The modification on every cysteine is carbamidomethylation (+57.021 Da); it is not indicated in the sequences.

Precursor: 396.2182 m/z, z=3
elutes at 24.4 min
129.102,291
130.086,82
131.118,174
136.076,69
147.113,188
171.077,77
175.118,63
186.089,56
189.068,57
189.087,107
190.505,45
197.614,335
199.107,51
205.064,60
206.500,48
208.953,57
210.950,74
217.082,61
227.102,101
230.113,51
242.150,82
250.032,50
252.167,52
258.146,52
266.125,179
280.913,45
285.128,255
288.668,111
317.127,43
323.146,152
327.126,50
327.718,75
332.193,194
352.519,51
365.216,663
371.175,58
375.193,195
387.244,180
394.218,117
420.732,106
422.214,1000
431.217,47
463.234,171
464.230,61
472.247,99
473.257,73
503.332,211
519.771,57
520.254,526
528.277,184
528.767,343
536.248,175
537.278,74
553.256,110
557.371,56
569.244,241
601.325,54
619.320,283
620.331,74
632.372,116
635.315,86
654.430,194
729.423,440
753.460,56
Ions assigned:
y1-H2O: 129.10
y1-NH3: 130.09
y1: 147.11
b2: 242.15
y4^2+: 252.17
y6^2+: 365.22
y7-H2O^2+: 420.73
y8^2+: 473.26
y4: 503.33
y9-H2O^2+: 528.28
y9-NH3^2+: 528.77
y9^2+: 537.28
y5: 632.37
y6: 729.42
Ranking:
- LQSEPESIRK (0.99)
PTMs: none; Formula: C50H87N15O18; Matched intensity: 31%; Bond coverage: 6 of 9

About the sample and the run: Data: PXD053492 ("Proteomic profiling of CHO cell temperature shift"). Species: Cricetulus griseus. The sample: strain: CHO-K1 (monoclonal antibody producing); material: cells; medium: SFM-II; treatment: 37 °C (no shift). The protease here was trypsin. Setup: Orbitrap Eclipse, HCD.